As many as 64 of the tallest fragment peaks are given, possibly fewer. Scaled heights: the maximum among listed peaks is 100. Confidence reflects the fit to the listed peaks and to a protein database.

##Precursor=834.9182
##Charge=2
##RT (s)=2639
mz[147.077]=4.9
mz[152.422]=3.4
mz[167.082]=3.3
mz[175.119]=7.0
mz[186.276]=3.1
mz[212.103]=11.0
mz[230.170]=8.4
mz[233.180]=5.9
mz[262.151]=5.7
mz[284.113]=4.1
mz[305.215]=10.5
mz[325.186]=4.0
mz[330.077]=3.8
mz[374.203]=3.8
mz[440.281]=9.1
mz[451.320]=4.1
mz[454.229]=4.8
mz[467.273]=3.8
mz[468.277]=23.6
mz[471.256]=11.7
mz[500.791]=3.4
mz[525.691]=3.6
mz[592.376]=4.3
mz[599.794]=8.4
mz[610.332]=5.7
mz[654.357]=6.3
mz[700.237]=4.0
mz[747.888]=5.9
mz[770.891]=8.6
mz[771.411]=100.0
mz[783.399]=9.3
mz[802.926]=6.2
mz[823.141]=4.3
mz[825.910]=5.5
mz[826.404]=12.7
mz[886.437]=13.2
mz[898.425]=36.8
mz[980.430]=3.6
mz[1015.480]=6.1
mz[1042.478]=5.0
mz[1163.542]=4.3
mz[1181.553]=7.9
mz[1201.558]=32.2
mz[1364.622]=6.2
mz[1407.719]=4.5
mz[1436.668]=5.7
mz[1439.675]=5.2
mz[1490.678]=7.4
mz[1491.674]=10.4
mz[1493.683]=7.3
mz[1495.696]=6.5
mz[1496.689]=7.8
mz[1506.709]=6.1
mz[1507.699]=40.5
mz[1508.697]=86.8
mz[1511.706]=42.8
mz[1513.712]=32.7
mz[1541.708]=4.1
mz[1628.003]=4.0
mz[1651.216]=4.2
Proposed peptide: [+304.2071]-YWEDGSRPNLQ, 99%
PTMs: a TMTpro tag on the N-terminus
Calculated monoisotopic mass: 1667.8228 Da
Bonds covered: 8 of 10
Specificity: one end was not made by the enzyme
Residues the ladder does not order: G5-S6, N9-L10
Fragment ions: 771.411 y7, 898.425 b4, 1201.558 y10, 468.277 b1, 886.437 y8, 826.404 prec-NH3++, 471.256 y4, 212.103 PN internal, 305.215 intact tag, 783.399 b3, 440.281 a1, 599.794 b7++, 1181.553 b7-NH3, 654.357 b2, 1015.480 y9, 610.332 y5-NH3, 825.910 prec-H2O++, 1042.478 b6, 147.077 y1, 454.229 y4-NH3, 325.186 PNL internal, 374.203 y3

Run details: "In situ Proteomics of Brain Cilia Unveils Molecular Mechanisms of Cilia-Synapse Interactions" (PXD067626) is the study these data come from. The material is from Mus musculus. Sample conditions: extract: streptavidin-enriched biotinylated proteins; fraction: fraction 4. Digestion: trypsin. The data were collected using HCD fragmentation.